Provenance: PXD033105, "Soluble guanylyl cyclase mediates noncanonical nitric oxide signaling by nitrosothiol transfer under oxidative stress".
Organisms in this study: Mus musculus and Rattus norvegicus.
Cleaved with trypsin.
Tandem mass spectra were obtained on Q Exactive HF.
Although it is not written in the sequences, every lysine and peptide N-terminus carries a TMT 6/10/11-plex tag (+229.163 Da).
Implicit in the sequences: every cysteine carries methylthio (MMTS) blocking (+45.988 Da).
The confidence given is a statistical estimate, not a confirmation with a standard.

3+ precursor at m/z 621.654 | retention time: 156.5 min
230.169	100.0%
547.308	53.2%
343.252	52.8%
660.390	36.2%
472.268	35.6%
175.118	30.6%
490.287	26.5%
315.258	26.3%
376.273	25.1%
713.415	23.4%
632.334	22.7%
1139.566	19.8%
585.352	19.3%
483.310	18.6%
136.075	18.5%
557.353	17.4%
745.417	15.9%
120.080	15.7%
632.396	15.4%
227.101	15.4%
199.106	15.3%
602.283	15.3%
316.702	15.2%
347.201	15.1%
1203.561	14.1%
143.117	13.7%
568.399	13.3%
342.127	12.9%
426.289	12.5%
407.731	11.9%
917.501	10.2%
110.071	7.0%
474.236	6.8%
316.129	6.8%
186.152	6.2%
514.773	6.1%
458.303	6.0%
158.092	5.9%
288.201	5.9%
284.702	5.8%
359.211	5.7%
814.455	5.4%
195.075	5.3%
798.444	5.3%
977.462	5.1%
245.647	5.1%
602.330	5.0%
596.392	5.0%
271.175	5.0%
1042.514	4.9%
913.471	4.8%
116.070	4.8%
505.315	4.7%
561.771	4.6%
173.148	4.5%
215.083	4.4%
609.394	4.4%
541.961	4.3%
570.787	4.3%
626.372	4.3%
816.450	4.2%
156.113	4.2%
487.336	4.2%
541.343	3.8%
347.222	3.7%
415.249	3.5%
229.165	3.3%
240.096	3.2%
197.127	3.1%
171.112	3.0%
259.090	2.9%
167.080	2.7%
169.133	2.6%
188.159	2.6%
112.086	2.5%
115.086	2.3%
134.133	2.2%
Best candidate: IM[+15.9949]GIPEDEQM[+15.9949]GLLR, probability 99%
PTMs: oxidation on M2 and oxidation on M10 | Molecular formula: C76[13C]4H136N19[15N]O26S2 | Intensity explained: 52% | Backbone bonds with an ion: 8 of 13 | Order not shown by the fragments: P5-E6, D7-M10, G11-L12
Labelled peaks:
175.118  y1
288.201  y2
458.303  y4
977.462  y8
1203.561  y10
602.283  y10^2+
343.252  b1
490.287  b2
547.308  b3
660.390  b4
158.092  y1-17
271.175  y2-17
541.343  y5-64
798.444  y7-64
913.471  y8-64
1042.514  y9-64
1139.566  y10-64
426.289  b2-64
483.310  b3-64
596.392  b4-64
315.258  a1
632.396  a4
342.127  PED internal
112.086  R-17 immonium
230.169  tag ion